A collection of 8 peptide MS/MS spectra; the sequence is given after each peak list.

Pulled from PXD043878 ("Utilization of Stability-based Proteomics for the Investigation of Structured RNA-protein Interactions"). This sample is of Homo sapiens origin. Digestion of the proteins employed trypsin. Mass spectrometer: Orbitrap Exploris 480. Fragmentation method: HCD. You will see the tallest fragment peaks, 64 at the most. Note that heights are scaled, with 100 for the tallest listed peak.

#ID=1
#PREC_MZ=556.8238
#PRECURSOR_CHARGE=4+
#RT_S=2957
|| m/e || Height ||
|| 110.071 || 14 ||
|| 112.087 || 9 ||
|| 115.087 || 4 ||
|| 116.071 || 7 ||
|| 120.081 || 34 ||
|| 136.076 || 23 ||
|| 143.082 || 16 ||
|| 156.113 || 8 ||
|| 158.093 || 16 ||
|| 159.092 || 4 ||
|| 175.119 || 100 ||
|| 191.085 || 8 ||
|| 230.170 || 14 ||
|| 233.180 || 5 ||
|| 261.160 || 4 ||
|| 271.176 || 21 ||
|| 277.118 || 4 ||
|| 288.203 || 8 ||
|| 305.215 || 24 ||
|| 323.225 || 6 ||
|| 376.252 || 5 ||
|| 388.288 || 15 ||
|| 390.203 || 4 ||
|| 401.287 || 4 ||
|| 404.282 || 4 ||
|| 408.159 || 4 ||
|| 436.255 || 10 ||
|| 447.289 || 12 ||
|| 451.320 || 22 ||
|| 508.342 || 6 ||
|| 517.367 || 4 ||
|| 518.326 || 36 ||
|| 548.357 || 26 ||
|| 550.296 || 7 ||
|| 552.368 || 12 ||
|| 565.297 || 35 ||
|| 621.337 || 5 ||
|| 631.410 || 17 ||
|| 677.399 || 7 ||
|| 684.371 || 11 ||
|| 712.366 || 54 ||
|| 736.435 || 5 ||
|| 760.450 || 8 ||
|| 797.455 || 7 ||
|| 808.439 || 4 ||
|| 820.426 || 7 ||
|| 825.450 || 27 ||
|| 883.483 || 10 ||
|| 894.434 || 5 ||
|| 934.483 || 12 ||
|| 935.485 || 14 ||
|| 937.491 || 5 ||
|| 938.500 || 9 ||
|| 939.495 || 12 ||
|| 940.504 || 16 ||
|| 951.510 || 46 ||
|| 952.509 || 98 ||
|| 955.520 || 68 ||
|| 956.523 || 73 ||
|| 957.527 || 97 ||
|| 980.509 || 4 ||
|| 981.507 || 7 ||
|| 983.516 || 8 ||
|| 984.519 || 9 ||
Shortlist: {"[TMTpro]-AAALEAMK[TMTpro]DYTK[TMTpro]": 0.90}
Cleavages seen: 7 of 11
Fragment assignments: b3 at 518.326, cleaved tag at 305.215, immonium Y at 136.076, y1 at 451.320, b4 at 631.410, b2 at 447.289, y2 at 552.368, b5 at 760.450, b1 at 376.252

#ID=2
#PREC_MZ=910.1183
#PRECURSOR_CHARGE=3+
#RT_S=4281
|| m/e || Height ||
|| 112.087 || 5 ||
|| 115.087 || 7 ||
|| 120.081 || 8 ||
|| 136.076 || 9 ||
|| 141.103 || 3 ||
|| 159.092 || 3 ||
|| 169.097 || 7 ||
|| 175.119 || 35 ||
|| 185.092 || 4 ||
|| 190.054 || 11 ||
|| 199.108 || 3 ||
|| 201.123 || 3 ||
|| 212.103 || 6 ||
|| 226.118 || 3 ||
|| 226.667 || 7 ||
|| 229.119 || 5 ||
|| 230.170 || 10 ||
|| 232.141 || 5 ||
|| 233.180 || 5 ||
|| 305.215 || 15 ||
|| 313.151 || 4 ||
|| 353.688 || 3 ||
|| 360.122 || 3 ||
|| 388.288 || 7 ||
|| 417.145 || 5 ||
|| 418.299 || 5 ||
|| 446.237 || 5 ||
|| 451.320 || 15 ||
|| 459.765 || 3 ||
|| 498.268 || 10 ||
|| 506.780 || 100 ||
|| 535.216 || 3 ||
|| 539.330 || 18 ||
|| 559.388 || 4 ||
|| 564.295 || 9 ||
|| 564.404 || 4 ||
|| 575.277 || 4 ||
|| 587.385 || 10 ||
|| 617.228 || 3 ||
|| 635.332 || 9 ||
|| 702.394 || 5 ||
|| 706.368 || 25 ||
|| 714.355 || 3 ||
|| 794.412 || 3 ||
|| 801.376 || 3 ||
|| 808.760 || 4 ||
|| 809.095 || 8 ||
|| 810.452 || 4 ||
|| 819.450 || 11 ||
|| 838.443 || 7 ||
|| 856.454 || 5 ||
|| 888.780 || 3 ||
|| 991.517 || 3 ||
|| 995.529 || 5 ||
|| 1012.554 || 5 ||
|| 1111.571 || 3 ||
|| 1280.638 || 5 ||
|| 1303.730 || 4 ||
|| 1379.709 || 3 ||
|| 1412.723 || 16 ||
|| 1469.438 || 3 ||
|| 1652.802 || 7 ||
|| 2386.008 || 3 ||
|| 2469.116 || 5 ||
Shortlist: {"[Acetyl]-M[Oxidation]DPNTIIEALRGTMDPALREAAER": 0.90}
Cleavages seen: 8 of 23
Fragment assignments: y9++ at 506.780, y1 at 175.119, b1 at 190.054, y9-NH3++ at 498.268, y10++ at 564.295, y22+++ isotope at 809.095, b15-CH4SO at 1652.802, y4 at 446.237, y9-NH3 at 995.529, y9 at 1012.554, immonium R-NH3 at 112.087, int. PNT at 313.151, y5 at 575.277, y22+++ at 808.760, b5 at 617.228, y18-NH3++ at 991.517, precursor-CH4SO+++ at 888.780, y6-NH3 at 714.355

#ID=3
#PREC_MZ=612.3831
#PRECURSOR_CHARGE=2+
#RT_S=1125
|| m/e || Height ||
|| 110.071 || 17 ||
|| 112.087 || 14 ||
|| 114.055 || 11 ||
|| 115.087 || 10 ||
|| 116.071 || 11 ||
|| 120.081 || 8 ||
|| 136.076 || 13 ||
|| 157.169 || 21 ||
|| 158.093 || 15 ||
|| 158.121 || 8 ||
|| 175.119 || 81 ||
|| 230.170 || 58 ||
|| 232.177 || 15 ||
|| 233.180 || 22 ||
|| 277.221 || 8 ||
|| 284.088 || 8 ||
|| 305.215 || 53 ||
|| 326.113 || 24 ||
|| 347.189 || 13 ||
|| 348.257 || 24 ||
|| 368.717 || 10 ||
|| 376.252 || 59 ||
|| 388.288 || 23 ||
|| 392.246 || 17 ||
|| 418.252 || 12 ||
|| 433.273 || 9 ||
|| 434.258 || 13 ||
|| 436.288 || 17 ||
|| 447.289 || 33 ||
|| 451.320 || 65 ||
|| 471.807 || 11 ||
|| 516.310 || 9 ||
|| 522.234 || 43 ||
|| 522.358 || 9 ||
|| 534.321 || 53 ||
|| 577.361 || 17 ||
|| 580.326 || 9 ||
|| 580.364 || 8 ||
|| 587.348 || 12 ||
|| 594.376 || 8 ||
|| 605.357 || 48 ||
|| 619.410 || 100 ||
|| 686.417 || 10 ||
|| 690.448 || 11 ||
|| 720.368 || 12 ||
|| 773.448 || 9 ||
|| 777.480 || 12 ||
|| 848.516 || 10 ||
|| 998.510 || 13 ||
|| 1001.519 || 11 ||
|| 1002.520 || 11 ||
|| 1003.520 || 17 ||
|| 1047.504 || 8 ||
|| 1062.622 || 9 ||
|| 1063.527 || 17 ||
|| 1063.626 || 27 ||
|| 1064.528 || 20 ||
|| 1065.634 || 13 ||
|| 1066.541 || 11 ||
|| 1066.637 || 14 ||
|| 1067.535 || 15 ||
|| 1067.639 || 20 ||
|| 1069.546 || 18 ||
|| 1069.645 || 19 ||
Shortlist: {"[TMTpro]-AASAPAK[TMTpro]": 0.99}
Cleavages seen: 6 of 6
Fragment assignments: y3 at 619.410, y1 at 451.320, b1 at 376.252, cleaved tag at 305.215, b3 at 534.321, b4 at 605.357, b2 at 447.289, a1 at 348.257, a4 at 577.361, b4-H2O at 587.348, y5 at 777.480, y4 at 690.448, y6 at 848.516, y2 at 522.358, b6 at 773.448, b3-H2O at 516.310

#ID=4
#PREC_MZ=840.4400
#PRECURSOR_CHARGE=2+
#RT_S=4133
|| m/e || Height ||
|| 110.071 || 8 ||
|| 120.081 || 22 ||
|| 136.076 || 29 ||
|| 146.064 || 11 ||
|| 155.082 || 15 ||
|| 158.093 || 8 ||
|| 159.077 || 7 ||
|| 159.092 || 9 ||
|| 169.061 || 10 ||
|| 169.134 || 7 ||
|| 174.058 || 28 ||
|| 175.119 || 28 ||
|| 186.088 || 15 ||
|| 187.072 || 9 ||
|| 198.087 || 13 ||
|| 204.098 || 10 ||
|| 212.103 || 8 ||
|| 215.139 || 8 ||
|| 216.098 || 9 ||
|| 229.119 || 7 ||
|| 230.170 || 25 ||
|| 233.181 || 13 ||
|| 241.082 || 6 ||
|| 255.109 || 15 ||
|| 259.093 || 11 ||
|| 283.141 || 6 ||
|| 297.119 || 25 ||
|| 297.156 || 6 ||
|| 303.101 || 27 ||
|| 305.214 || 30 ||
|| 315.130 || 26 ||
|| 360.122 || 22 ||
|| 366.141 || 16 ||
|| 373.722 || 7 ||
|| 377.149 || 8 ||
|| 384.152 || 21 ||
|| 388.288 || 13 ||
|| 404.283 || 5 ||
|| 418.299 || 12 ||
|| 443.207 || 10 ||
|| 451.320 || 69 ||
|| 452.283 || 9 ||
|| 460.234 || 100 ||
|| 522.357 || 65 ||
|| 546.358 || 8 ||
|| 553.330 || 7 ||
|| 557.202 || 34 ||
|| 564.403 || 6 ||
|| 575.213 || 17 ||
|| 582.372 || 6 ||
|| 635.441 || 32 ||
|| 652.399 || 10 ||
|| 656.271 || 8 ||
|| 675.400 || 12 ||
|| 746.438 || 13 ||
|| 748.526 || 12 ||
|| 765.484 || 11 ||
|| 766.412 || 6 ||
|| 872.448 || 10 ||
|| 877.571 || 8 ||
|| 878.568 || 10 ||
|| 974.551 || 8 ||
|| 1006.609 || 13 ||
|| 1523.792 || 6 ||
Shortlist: {"[Acetyl]-MEGQSVEELLAK[TMTpro]": 0.99}
Cleavages seen: 10 of 11
Fragment assignments: y1 at 451.320, y2 at 522.357, b5-H2O at 557.202, y3 at 635.441, cleaved tag at 305.214, b1 at 174.058, b2 at 303.101, int. EGQ at 315.130, int. EGQ-H2O at 297.119, b3 at 360.122, b5 at 575.213, y6 at 1006.609, y4 at 748.526, a1 at 146.064, y5 at 877.571, b6-H2O at 656.271

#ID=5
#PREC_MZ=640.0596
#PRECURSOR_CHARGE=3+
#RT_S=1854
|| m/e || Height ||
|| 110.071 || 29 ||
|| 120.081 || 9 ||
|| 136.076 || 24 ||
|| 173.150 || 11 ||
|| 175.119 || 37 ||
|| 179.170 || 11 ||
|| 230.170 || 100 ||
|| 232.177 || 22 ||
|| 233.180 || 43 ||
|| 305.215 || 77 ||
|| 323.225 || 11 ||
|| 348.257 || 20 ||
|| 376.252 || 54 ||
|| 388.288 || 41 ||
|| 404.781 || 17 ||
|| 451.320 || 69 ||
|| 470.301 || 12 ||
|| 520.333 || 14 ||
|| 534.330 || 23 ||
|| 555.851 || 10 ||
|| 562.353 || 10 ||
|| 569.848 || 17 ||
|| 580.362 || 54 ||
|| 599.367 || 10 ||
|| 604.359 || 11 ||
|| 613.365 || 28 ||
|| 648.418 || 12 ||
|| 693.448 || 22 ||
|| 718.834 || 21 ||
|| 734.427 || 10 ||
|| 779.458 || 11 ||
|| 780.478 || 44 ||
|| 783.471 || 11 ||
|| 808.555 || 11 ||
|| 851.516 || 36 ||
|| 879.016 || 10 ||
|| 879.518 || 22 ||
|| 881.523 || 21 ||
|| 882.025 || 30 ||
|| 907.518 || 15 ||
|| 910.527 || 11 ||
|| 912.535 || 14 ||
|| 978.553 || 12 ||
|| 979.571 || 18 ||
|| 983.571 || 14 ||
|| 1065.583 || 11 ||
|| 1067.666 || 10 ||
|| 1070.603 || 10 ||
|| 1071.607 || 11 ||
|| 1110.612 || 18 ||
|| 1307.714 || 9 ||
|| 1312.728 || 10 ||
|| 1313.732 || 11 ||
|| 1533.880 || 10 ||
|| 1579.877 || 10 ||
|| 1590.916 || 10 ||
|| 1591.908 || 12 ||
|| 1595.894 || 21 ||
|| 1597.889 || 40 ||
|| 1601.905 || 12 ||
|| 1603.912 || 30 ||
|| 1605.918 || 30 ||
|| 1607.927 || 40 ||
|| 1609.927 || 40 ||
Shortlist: {"[TMTpro]-AK[TMTpro]MQASIEK[TMTpro]": 0.99}
Cleavages seen: 8 of 8
Fragment assignments: cleaved tag at 305.215, y1 at 451.320, y2 at 580.362, b1 at 376.252, y4 at 780.478, y5 at 851.516, b6++ at 613.365, b4++ at 534.330, y3 at 693.448, a1 at 348.257, y7 at 1110.612, y6 at 979.571, b5++ at 569.848, b2++ at 404.781, b3++ at 470.301, b6-H2O++ at 604.359, b2 at 808.555, b8++ at 734.427, y2-H2O at 562.353

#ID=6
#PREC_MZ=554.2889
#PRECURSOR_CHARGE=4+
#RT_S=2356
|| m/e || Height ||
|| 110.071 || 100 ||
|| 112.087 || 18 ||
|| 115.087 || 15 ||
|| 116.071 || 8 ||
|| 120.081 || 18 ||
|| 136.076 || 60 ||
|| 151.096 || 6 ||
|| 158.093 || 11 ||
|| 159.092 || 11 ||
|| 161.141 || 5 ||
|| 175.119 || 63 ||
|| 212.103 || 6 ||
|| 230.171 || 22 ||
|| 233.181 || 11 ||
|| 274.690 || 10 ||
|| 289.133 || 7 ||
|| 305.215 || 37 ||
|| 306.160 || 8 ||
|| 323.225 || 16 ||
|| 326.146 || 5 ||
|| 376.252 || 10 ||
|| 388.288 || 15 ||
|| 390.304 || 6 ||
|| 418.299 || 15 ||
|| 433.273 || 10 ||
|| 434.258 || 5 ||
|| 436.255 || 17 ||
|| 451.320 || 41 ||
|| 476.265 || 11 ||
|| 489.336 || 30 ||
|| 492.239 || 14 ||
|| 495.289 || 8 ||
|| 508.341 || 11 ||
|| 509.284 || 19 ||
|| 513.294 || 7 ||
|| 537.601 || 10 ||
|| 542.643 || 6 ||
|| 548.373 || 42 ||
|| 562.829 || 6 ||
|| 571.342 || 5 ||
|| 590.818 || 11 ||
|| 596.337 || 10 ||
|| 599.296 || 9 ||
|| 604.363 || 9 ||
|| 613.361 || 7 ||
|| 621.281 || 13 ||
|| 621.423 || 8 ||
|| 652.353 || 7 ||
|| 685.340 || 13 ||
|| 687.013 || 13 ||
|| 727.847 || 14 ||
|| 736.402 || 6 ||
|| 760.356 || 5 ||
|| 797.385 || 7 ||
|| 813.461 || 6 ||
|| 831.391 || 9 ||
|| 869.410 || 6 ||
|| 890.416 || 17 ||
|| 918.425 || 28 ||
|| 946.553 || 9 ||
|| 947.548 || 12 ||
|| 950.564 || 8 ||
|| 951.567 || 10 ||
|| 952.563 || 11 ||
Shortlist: {"[TMTpro]-IADRGAEYVSAREWMR": 0.99}
Cleavages seen: 10 of 15
Fragment assignments: y1 at 175.119, immonium Y at 136.076, cleaved tag at 305.215, b2 at 489.336, y7-NH3 at 918.425, b7++ at 509.284, immonium R-NH3 at 112.087, y15-NH3++ at 890.416, b6-NH3++ at 436.255, b1 at 418.299, y12++ at 727.847, y3 at 492.239, y4 at 621.281, b8++ at 590.818, immonium W at 159.092, y1-NH3 at 158.093, y13+++ at 537.601, y6-NH3 at 831.391, y9++ at 599.296, b3 at 604.363, y2 at 306.160, y2-NH3 at 289.133, y13-NH3++ at 797.385, a1 at 390.304, y5-NH3 at 760.356

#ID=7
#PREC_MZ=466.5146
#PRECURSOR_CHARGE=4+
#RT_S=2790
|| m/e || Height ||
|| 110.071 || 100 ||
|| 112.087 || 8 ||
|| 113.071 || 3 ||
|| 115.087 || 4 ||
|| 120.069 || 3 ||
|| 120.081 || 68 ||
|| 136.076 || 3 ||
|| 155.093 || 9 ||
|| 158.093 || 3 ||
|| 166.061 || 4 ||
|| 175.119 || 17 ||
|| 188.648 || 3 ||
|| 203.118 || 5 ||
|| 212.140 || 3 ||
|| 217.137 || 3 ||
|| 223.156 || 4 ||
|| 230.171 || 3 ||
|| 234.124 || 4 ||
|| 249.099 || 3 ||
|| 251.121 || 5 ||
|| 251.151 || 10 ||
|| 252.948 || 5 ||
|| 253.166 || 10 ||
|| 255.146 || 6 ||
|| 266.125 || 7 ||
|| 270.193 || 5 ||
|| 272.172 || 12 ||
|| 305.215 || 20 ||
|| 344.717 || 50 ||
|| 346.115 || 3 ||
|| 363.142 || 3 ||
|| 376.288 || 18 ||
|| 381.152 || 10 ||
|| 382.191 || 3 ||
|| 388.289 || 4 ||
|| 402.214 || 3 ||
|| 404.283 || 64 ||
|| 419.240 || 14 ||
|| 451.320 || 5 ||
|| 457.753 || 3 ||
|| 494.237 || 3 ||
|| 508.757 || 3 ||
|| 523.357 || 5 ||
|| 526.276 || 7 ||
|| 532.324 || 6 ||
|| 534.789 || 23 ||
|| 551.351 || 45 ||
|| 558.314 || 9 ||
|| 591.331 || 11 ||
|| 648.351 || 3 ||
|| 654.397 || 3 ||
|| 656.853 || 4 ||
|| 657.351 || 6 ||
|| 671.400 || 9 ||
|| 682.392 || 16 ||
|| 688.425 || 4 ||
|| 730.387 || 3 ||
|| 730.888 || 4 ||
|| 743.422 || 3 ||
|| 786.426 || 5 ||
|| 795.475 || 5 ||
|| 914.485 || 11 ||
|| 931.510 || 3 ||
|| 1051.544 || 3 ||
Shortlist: {"[TMTpro]-VFMLHQDLRFPR": 0.99}
Cleavages seen: 9 of 11
Fragment assignments: immonium H at 110.071, immonium F at 120.081, b1 at 404.283, y5++ at 344.717, b2 at 551.351, y8++ at 534.789, cleaved tag at 305.215, a1 at 376.288, y1 at 175.119, b3 at 682.392, y3 at 419.240, y2 at 272.172, y9++ at 591.331, y7-NH3 at 914.485, int. LH at 251.151, int. HQD at 381.152, y5-NH3 at 671.400, y4-NH3 at 558.314, immonium R-NH3 at 112.087, y8-NH3++ at 526.276, int. HQ at 266.125, y2-NH3 at 255.146, b4 at 795.475, a2 at 523.357, int. LR at 270.193, y6-NH3 at 786.426, y5 at 688.425, y11++ isotope at 730.888, int. LH-CO at 223.156, y10++ at 656.853, a3 at 654.397, y1-NH3 at 158.093, y3-NH3 at 402.214, int. MLH at 382.191, y11++ at 730.387, y8-NH3 at 1051.544, y7 at 931.510, int. LHQD at 494.237

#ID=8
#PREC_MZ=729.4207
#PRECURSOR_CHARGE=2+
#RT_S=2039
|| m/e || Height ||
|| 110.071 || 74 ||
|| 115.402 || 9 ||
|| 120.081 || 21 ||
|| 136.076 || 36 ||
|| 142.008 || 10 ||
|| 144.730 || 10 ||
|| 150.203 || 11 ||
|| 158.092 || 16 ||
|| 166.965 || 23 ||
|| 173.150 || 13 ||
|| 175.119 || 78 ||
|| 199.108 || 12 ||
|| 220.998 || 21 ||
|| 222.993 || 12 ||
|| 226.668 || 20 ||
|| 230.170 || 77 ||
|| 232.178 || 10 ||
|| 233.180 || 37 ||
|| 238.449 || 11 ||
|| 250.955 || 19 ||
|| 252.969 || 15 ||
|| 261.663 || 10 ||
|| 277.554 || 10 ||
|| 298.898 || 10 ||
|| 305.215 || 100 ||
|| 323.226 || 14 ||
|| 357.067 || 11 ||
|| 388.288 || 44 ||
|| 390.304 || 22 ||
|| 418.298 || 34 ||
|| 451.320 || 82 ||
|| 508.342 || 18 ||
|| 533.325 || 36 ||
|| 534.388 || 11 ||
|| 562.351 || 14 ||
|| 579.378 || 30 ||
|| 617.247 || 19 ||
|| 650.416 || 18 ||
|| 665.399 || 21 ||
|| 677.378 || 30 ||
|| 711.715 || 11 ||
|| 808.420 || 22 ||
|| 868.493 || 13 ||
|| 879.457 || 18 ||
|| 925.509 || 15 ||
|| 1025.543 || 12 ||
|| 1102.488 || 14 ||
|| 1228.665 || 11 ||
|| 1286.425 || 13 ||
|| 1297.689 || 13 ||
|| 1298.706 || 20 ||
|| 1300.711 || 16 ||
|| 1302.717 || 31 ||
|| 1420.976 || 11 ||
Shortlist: {"[TMTpro]-LDGSMAQK[TMTpro]": 0.99}
Cleavages seen: 7 of 7
Fragment assignments: cleaved tag at 305.215, y1 at 451.320, b2 at 533.325, b1 at 418.298, b4 at 677.378, y2 at 579.378, b5 at 808.420, a1 at 390.304, b6 at 879.457, y3 at 650.416, y6 at 925.509, a3 at 562.351, y5 at 868.493